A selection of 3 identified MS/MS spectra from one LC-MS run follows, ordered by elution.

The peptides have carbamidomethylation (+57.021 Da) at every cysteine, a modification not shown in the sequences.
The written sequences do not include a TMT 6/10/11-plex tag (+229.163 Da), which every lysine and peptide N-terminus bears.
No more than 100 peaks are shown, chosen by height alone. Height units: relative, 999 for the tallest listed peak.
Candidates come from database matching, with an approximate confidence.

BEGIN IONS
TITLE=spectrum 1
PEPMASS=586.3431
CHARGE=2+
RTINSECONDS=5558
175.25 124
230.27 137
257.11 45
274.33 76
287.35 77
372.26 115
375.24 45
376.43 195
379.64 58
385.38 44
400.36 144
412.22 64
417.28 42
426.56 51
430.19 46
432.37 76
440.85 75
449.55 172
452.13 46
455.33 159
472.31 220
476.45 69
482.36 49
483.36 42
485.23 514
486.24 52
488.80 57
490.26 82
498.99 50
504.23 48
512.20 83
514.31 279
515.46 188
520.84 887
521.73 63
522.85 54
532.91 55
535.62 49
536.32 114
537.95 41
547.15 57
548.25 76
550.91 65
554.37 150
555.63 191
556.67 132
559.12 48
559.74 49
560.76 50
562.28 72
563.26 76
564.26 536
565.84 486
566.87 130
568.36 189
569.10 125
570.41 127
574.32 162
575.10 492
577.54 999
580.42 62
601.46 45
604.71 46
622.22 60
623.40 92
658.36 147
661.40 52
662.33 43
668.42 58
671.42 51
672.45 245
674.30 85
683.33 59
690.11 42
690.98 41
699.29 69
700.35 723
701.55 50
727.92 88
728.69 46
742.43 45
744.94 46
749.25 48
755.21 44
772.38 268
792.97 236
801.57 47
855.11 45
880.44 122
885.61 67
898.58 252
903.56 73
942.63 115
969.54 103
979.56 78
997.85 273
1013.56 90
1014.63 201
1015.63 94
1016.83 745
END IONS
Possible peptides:
1) GINWPTVR (prob. 0.99)
Calculated monoisotopic mass: 1170.6712 Da; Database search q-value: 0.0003; Species: Paratrimastix pyriformis; Order not fixed by the main ion series: G1-I2
Interpreted peaks: 175.25: y1 | 375.24: y3 | 472.31: y4 | 658.36: y5 | 772.38: y6 | 400.36: b2 | 514.31: b3 | 700.35: b4 | 898.58: b6 | 257.11: y2-NH3 | 683.33: b4-NH3 | 880.44: b6-H2O | 979.56: b7-H2O | 372.26: a2 | 969.54: a7 | 577.54: p-H2O^2+

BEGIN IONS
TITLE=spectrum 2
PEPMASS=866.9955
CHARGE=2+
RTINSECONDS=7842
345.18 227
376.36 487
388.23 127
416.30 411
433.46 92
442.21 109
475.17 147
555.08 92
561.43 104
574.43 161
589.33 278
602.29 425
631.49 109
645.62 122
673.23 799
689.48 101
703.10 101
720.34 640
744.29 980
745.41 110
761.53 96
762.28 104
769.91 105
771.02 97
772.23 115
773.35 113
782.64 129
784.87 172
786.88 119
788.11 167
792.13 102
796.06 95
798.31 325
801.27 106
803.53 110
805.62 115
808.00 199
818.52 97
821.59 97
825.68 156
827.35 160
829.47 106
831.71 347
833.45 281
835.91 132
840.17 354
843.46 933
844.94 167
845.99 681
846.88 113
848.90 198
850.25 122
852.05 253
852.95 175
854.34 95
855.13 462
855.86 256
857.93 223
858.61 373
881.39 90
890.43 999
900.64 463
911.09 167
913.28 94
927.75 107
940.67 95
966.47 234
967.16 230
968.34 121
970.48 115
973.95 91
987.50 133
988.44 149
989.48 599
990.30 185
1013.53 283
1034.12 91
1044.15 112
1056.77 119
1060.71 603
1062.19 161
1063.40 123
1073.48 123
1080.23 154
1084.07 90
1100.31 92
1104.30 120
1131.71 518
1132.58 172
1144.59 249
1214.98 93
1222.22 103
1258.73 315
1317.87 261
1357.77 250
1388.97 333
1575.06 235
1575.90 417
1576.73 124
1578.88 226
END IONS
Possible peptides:
1) DAWAAVGLMNVK (prob. 0.99)
Calculated monoisotopic mass: 1731.9748 Da; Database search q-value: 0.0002; Species: Paratrimastix pyriformis; Order not fixed by the main ion series: none
Interpreted peaks: 376.36: y1 | 475.17: y2 | 589.33: y3 | 720.34: y4 | 833.45: y5 | 890.43: y6 | 989.48: y7 | 1060.71: y8 | 1131.71: y9 | 1317.87: y10 | 1388.97: y11 | 345.18: b1 | 416.30: b2 | 602.29: b3 | 673.23: b4 | 744.29: b5 | 843.46: b6 | 900.64: b7 | 1013.53: b8 | 1144.59: b9 | 1258.73: b10 | 1357.77: b11 | 388.23: a2 | 574.43: a3 | 857.93: p-H2O^2+ | 745.41: b5 M+1 | 990.30: y7 M+1 | 1132.58: y9 M+1

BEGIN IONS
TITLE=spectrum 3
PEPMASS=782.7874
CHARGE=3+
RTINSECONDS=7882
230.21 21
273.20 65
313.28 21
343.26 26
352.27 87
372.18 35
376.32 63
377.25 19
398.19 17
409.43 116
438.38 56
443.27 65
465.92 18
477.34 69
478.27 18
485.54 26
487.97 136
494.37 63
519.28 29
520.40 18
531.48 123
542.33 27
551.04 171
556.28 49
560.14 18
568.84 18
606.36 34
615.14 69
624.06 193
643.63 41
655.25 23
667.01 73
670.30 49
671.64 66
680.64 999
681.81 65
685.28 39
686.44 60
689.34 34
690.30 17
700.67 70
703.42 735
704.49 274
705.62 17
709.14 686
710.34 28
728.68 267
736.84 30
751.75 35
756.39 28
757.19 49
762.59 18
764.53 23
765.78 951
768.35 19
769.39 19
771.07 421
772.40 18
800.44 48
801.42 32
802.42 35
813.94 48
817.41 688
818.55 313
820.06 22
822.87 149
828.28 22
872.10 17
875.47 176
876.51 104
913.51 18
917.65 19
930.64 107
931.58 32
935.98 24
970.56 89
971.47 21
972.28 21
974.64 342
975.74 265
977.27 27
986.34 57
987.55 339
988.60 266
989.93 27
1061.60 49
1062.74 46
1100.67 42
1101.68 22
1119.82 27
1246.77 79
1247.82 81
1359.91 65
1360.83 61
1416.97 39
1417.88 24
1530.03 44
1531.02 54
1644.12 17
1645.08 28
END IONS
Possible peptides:
1) IGNTLFVSGQIGINPETK (prob. 0.99)
Calculated monoisotopic mass: 2345.3360 Da; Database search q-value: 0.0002; Species: Paratrimastix pyriformis; Order not fixed by the main ion series: G2-F6, G9-Q10
Interpreted peaks: 376.32: y1 | 477.34: y2 | 606.36: y3 | 703.42: y4 | 352.27: y4^2+ | 817.41: y5 | 409.43: y5^2+ | 930.64: y6 | 987.55: y7 | 494.37: y7^2+ | 343.26: b1 | 875.47: b6 | 974.64: b7 | 487.97: b7^2+ | 1061.60: b8 | 531.48: b8^2+ | 1246.77: b10 | 624.06: b10^2+ | 1359.91: b11 | 680.64: b11^2+ | 709.14: b12^2+ | 1530.03: b13 | 765.78: b13^2+ | 822.87: b14^2+ | 686.44: y4-NH3 | 800.44: y5-NH3 | 970.56: y7-NH3 | 551.04: y8^2+ or b9-H2O^2+ | 377.25: y1 M+1 | 478.27: y2 M+1 | 704.49: y4 M+1 | 801.42: y5-NH3 M+1 | 818.55: y5 M+1 | 876.51: b6 M+1 | 931.58: y6 M+1 | 971.47: y7-NH3 M+1 | 975.74: b7 M+1 | 988.60: y7 M+1 | 1360.83: b11 M+1

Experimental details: organism=Paratrimastix pyriformis. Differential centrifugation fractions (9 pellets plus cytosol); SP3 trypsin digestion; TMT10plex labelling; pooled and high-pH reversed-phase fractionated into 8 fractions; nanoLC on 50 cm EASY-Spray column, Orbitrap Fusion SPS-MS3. Sample details: material: cells; tmt channels: differential centrifugation subcellular fractions (LOPIT). The digest was prepared with trypsin. Fragmentation by CID; spectra measured on Orbitrap Fusion. MS2 resolution: low (0.5 m/z tolerance).